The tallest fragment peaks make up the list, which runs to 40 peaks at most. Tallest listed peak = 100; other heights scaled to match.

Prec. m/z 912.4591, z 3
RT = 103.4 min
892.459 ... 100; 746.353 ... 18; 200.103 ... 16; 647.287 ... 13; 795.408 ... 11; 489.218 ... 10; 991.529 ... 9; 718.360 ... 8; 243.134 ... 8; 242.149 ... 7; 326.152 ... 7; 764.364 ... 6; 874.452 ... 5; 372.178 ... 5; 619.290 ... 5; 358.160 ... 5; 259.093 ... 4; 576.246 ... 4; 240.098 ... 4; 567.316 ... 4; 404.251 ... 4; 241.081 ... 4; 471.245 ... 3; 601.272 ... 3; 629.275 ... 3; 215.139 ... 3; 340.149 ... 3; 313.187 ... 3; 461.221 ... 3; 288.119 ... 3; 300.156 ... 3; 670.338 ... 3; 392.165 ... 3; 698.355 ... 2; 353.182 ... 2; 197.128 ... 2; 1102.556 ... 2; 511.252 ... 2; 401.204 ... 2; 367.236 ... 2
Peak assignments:
y4 404.251
y5 +Y 567.316
y6 +M 698.355
y7 +P 795.408
y8 +P 892.459
y9 +V 991.529
b2 +AQ 200.103
b3 +I 313.187
b6 +EEV 670.338
y8-H2O 874.452
y10-NH3 1102.556
int. VP 197.128
int. IE-CO 215.139
int. EE-H2O 241.081
int. QI 242.149
int. IE 243.134
int. EE 259.093
int. TGE 288.119
int. GEL 300.156
int. PPM 326.152
int. EEV-H2O 340.149
int. EEV 358.160
int. IEE 372.178
int. PMY 392.165
int. TGEL 401.204
int. IEEV 471.245
int. PPMY 489.218
int. PPMYS 576.246
int. PPMYSA 647.287
Putative peptide: AQIEEVLSSMTGELQQVPPMYSAVK (0.90)
Modified residues: none; Chemical formula: C119H195N29O40S2; Error: -0.1 ppm; Bonds covered: 9 of 24; Source protein: tRNA pseudouridine synthase B (truB, A0A0B6AVW6); Protein positions: 98-122; Neutral mass: 2734.355 Da

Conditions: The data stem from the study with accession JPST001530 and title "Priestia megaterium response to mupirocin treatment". The sample is from Priestia megaterium NBRC 15308 = ATCC 14581. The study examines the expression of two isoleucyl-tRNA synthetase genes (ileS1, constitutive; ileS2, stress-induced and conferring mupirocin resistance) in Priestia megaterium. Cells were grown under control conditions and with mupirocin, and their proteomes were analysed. The sample: strain: NBRC 15308 (ATCC 14581). The digestion used trypsin. Run on Q Exactive.